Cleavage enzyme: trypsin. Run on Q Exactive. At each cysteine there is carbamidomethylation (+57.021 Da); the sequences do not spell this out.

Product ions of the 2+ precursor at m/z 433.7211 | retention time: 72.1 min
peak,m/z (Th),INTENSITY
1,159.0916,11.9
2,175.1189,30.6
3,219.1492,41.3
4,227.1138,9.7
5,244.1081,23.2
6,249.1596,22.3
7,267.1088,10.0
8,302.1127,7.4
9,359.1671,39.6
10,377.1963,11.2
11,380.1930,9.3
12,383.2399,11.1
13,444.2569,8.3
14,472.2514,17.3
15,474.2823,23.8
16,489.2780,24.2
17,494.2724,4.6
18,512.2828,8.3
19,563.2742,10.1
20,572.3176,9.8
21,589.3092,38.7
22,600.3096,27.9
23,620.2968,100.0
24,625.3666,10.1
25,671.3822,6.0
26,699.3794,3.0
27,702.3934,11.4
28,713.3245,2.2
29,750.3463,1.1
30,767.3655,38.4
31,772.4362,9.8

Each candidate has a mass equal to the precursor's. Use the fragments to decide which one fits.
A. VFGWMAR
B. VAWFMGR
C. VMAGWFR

A, namely VFGWMAR. Ion types: b and y; matched: 5 for A, 2 for B and 2 for C.

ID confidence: 99%
Matched peaks:
y1 +R	175.1189
y3 +MA	377.1963
y4 +W	563.2742
y5 +G	620.2968
y6 +F	767.3655
a2	219.1492
int. GW	244.1081
imm(W)	159.0916